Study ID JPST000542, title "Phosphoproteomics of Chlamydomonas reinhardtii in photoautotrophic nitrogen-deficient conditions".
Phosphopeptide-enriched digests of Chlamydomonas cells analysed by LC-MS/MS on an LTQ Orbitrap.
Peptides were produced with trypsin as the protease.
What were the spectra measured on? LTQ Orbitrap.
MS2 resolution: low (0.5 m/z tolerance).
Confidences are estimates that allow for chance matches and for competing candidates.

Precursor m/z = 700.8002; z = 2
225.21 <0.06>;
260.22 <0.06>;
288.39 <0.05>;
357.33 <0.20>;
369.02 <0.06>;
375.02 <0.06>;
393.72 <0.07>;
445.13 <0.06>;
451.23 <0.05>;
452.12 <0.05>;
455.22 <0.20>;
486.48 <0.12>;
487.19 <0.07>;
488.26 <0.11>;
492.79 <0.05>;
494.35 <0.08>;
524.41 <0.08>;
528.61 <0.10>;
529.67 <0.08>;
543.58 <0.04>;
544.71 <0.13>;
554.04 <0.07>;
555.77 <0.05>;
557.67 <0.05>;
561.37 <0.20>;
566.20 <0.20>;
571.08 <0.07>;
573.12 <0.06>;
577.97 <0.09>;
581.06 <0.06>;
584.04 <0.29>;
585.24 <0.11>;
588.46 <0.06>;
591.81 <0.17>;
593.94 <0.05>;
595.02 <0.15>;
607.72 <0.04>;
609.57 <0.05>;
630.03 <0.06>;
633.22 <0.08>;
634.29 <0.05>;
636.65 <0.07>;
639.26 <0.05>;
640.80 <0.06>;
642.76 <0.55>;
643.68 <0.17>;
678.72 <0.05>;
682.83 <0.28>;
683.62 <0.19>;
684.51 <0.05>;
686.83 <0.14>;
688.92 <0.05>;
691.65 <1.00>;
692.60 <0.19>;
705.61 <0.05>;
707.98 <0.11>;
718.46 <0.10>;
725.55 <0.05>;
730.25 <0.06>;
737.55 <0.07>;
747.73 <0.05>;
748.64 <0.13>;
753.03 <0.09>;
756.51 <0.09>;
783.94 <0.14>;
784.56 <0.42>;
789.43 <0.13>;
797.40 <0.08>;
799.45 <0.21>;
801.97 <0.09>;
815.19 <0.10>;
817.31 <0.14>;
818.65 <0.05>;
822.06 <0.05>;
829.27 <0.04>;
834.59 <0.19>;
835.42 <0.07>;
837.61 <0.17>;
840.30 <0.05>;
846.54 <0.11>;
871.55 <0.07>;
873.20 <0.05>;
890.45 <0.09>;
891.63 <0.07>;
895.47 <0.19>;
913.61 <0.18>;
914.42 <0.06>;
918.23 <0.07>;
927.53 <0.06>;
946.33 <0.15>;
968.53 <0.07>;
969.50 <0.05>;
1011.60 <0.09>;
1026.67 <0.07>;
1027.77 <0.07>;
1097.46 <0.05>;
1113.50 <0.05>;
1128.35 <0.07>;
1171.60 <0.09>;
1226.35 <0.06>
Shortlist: {"DGSDLETVES[Phospho]LR": "very strong, 99%"}
Modified residues: phosphorylation on S10; Molecular formula: C53H90N15O27P; Monoisotopic mass: 1399.5868 Da; Error: -0.7 ppm; Matched intensity: 28%; Backbone bonds with an ion: 8 of 11; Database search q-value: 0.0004; Precursor neutral mass: 1399.586 Da; Order not shown by the fragments: D1-S3, T7-V8
Ions assigned: 260.22 b3 | 375.02 b4 | 455.22 y3 | 488.26 b5 | 584.04 y4 | 691.65 parent-H2O 2+ | 784.56 y6 | 799.45 b8-H2O | 815.19 y7-H3PO4 | 817.31 b8 | 913.61 y7 | 914.42 y7 iso1 | 946.33 b9 | 1113.50 b10 | 1128.35 b11-H3PO4 | 1226.35 b11